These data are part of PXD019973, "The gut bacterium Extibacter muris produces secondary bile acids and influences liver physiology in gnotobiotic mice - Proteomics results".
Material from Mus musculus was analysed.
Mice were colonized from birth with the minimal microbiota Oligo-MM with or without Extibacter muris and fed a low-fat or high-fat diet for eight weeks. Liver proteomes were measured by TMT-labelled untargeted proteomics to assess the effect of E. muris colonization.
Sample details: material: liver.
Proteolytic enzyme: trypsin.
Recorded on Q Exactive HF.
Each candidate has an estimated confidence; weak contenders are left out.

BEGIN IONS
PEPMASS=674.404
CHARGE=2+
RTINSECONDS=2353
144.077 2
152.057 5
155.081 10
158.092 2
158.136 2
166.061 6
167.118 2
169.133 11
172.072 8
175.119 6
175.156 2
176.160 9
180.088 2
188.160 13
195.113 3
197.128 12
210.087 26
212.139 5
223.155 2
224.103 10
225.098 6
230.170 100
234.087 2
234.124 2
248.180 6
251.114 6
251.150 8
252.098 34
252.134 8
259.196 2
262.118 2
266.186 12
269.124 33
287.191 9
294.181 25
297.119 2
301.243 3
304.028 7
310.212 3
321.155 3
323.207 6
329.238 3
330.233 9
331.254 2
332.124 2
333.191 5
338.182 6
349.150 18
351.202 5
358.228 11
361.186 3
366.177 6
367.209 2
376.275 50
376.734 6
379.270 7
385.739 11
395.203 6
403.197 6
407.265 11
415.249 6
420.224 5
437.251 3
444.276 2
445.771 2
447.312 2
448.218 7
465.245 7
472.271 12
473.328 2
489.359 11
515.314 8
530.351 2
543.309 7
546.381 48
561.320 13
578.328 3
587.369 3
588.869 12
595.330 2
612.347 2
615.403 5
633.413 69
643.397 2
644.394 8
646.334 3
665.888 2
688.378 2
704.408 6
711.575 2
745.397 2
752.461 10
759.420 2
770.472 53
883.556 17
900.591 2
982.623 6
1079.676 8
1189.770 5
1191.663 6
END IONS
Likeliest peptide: NGPPVIHSGIK(+229.16)
Match confidence: firm, 99%
Molecular formula: C58[13C]4H103N16[15N]O16
Monoisotopic mass: 1346.7873 Da
Backbone bonds with an ion: 9 of 10
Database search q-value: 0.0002
Protein's organism: Mus musculus
Peak labels:
| m/z | ion |
|---|---|
| 144.077 | a2 |
| 155.081 | internal GP |
| 167.118 | internal PP-CO |
| 169.133 | internal PV-CO |
| 172.072 | b2 |
| 195.113 | internal PP |
| 197.128 | internal PV |
| 223.155 | internal IH-CO |
| 225.098 | internal HS |
| 230.170 | tag ion |
| 251.114 | b3-H2O |
| 251.150 | internal IH |
| 252.098 | b3-NH3 |
| 252.134 | internal GPP |
| 269.124 | b3 |
| 294.181 | internal PPV |
| 310.212 | internal PVI |
| 338.182 | a4 |
| 349.150 | b4-NH3 |
| 351.202 | internal GPPV |
| 366.177 | b4 |
| 376.275 | y1 |
| 376.734 | y5-H2O++ |
| 385.739 | y5++ |
| 395.203 | internal IHSG |
| 407.265 | internal PPVI |
| 437.251 | a5 |
| 448.218 | b5-NH3 |
| 465.245 | b5 |
| 489.359 | y2 |
| 546.381 | y3 |
| 578.328 | b6 |
| 588.869 | y9++ |
| 615.403 | y4-H2O |
| 633.413 | y4 |
| 665.888 | precursor-NH3++ |
| 752.461 | y5-H2O |
| 770.472 | y5 |
| 883.556 | y6 |
| 982.623 | y7 |
| 1079.676 | y8 |